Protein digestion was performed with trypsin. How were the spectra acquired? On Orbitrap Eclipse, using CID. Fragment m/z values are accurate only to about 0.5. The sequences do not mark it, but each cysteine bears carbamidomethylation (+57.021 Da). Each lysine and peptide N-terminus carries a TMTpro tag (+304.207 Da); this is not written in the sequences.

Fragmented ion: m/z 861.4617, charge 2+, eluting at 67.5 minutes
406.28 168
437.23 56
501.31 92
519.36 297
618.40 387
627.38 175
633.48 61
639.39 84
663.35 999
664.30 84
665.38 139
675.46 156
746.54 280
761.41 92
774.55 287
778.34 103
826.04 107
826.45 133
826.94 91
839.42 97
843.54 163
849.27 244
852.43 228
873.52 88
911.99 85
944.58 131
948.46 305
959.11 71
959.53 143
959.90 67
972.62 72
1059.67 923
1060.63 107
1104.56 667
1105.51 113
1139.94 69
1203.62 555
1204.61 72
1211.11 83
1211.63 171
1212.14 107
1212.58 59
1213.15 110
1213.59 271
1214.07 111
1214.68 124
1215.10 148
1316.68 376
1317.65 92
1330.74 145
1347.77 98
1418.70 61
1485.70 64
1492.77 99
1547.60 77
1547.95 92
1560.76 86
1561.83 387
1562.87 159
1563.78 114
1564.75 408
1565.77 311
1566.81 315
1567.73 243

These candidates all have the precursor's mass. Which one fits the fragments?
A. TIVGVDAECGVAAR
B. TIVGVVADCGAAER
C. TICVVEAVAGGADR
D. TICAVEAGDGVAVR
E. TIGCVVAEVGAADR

Final answer: B, TIVGVVADCGAAER.

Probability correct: 0.99
Ion assignments: b1 = 406.28; b2-H2O = 501.31; b2 = 519.36; b3 = 618.40; y6 = 663.35; y6 13C = 664.30; b4 = 675.46; a5 = 746.54; b5 = 774.55; y7 = 778.34; y8 = 849.27; p-H2O++ = 852.43; b6 = 873.52; b7 = 944.58; y9 = 948.46; b8 = 1059.67; b8 13C = 1060.63; y11 = 1104.56; y11 13C = 1105.51; y12 = 1203.62; y12 13C = 1204.61; y13 = 1316.68; y13 13C = 1317.65; b11 = 1347.77; b12 = 1418.70; b13 = 1547.95